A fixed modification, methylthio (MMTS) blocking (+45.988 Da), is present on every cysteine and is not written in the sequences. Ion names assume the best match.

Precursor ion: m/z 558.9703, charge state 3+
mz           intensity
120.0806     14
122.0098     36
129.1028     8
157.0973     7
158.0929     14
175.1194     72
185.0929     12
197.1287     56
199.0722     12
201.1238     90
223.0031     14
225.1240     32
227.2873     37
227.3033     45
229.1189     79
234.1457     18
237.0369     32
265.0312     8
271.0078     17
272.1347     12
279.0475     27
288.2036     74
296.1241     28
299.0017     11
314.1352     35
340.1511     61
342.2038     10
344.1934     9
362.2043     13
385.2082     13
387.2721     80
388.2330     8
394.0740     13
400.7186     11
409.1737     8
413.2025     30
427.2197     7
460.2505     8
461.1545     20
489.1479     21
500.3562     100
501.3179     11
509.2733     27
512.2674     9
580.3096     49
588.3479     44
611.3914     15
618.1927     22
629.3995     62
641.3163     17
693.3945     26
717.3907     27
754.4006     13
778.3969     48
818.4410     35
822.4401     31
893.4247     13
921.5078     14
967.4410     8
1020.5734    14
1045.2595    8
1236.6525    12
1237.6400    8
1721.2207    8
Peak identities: y_2+ (234.15); y_3+ (362.20); y_4+ (509.27); y_5+ (580.31); y_6+ (693.39); y_7+ (822.44); y_8+ (921.51); y_9+ (1020.57); y_11+ (1236.65); b_2+ (229.12); b_3+ (342.20); b_7+ (754.40); y_1-H2O+ (129.10); y_3-H2O+ (344.19); a_2+ (201.12); internal-PSE-H2O (296.12); internal-PSE (314.14); internal-PSEV (413.20); internal-LPSE (427.22); internal-PSEVVE (641.32); imm(F) (120.08)
Likeliest peptide: DLLPSEVVEIAFQSK 0.99
Modifications: none | Calculated mass: 1673.8876 Da | Share of listed intensity explained: 32% | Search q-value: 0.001 | Precursor neutral mass: 1673.889 Da | Order not shown by the fragments: D1-L2, S5-E6, S14-K15

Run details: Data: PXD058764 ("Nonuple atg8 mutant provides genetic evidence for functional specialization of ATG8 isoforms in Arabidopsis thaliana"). The sample analysed here came from Arabidopsis thaliana. Sample details: strain: Col-0; material: seedlings, 7-day-old; extract: streptavidin pull-down of biotinylated proteins, on-bead trypsin digest. Enzyme used for proteolysis: trypsin. Note that the data were acquired on Orbitrap Exploris 480 with HCD fragmentation.